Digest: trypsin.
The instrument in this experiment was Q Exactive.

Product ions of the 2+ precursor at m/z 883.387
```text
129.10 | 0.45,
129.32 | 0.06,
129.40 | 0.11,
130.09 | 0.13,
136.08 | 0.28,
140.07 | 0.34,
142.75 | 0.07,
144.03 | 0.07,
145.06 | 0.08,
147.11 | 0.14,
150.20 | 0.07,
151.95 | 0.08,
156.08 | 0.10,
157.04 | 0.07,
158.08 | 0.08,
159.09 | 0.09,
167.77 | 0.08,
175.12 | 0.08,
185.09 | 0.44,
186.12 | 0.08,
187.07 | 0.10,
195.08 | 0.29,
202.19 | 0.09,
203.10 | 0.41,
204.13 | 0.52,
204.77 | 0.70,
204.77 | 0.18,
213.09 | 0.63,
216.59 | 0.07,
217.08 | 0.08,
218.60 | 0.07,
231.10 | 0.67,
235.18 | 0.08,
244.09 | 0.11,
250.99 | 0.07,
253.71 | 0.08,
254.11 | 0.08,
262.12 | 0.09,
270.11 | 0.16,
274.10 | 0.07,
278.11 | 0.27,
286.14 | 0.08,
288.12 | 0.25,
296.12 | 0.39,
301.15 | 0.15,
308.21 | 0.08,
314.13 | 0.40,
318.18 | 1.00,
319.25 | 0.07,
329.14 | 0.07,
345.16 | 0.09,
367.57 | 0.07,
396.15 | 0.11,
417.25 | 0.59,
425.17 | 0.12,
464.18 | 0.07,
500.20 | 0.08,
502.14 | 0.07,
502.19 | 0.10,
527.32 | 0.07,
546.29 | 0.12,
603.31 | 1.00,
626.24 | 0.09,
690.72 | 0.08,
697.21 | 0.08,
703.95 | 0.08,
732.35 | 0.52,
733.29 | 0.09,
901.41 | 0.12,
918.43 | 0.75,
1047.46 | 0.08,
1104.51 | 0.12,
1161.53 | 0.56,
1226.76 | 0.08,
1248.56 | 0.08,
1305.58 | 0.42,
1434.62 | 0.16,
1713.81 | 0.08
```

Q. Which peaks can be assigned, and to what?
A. y1-18 = 129.10, y1-17 = 130.09, GS internal = 145.06, y1 = 147.11, W immonium = 159.09, y2-18 = 186.12, EG internal = 187.07, a2 = 203.10, y2 = 204.13, b2-18 = 213.09, b2 = 231.10, TEG-18 internal = 270.11, EGS internal = 274.10, GEV internal = 286.14, TEG internal = 288.12, y3-17 = 301.15, b3-18 = 314.13, y3 = 318.18, y4 = 417.25, b5-18 = 500.20, WEGE internal = 502.19, y5 = 546.29, y6 = 603.31, y7 = 732.35, y8-17 = 901.41, y8 = 918.43, y9 = 1104.51, y10 = 1161.53, y11 = 1248.56, y12 = 1305.58, y13 = 1434.62

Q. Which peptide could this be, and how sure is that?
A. ETTEGSGWWEGEVNGK, 0.99